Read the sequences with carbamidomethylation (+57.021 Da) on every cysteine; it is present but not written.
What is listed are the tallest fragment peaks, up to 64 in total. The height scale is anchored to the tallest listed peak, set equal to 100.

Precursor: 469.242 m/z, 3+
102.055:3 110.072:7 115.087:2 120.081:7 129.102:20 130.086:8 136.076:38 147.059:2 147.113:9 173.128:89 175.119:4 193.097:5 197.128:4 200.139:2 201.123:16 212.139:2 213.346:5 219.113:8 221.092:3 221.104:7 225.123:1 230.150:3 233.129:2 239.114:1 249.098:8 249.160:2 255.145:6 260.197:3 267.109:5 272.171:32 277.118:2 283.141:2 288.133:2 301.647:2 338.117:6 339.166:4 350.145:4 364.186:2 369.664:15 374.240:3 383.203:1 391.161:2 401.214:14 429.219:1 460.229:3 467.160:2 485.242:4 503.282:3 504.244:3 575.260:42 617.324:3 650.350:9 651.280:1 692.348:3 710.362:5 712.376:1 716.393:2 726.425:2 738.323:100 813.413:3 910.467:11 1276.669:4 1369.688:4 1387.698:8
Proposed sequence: EHTKPYFENLK [high]
Modifications: none
Molecular formula: C65H96N16O19
Calculated mass: 1404.7038 Da
Intensity explained: 26%
Bonds covered: 9 of 10
Protein's organism: Xenopus laevis
Observed mass: 1404.704 Da
Matched peaks:
  147.113 y1
  260.197 y2
  374.240 y3
  503.282 y4
  650.350 y5
  813.413 y6
  910.467 y7
  1276.669 y10
  267.109 b2
  129.102 y1-H2O
  130.086 y1-NH3
  249.098 b2-H2O
  350.145 b3-H2O
  102.055 a1
  239.114 a2
  391.161 int. FEN
  504.244 int. FENL
  651.280 int. PYFEN
  110.072 imm H
  120.081 imm F
  136.076 imm Y

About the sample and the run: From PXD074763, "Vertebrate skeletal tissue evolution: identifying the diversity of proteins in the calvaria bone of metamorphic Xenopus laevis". Source organism: Xenopus laevis. Digestion enzyme: trypsin. Instrument for these spectra: Q Exactive HF-X. Note that fragments of known charge are reported as if singly charged.